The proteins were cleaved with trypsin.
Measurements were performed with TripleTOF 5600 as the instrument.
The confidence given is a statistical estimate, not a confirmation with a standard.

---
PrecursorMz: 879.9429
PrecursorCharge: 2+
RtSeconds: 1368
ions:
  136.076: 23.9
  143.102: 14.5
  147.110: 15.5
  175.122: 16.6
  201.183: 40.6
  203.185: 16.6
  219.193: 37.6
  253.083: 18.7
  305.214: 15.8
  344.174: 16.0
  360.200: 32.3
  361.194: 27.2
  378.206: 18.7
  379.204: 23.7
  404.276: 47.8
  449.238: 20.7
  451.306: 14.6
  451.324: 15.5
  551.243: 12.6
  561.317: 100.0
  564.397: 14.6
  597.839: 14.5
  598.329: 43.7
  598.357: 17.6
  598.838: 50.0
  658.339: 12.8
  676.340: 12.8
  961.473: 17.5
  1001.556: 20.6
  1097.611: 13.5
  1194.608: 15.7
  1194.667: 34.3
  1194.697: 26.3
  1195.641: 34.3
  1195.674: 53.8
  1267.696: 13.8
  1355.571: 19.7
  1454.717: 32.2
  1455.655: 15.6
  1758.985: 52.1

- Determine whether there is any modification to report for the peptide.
  Reportable modification: yes; an iTRAQ 8-plex tag on the N-terminus and deamidation on N9.

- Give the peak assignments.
  136.08 imm(Y) | 175.12 y1 | 305.21 tag ion | 344.17 y2-NH3 | 361.19 y2 | 404.28 b1 | 561.32 y4 | 658.34 y5-H2O | 676.34 y5 | 961.47 y8

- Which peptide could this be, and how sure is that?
  (itraq8)-VGSYSPSTN(deam)SLWR
Posterior probability: 99%
Other possibilities: -

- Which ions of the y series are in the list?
  y1, y2, y4, y5 and y8.